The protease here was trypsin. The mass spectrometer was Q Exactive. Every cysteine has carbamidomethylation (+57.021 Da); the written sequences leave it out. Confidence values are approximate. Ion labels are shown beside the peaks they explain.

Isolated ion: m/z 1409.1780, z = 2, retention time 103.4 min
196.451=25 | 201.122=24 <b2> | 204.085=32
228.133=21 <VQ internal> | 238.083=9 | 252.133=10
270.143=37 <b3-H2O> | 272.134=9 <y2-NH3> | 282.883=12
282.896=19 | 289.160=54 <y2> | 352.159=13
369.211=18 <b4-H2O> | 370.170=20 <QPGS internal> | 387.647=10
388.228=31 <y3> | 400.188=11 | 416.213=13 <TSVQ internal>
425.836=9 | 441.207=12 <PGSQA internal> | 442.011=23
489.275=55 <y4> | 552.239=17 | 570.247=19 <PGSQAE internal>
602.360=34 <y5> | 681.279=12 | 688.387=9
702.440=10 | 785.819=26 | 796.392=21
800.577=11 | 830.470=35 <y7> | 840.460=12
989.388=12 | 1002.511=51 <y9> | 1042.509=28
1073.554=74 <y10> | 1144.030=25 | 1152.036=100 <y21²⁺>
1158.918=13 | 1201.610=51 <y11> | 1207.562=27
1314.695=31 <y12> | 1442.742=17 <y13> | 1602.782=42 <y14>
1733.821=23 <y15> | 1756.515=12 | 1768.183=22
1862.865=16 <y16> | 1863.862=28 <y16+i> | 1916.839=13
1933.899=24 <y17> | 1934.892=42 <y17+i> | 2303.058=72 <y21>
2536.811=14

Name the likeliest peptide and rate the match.
VTSVQPGSQAEMCQLQAGDEVLTVNR
Assignment confidence: near certain

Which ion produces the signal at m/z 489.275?
The annotation at m/z 489.275 is y4, which stands for the last 4 residues (TVNR), charge 1+.

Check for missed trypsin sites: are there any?
Count: 0.

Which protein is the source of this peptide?
Ubiquitin C-terminal hydrolase L3 (LMO7, A0A671UZP1), residues 746 to 771.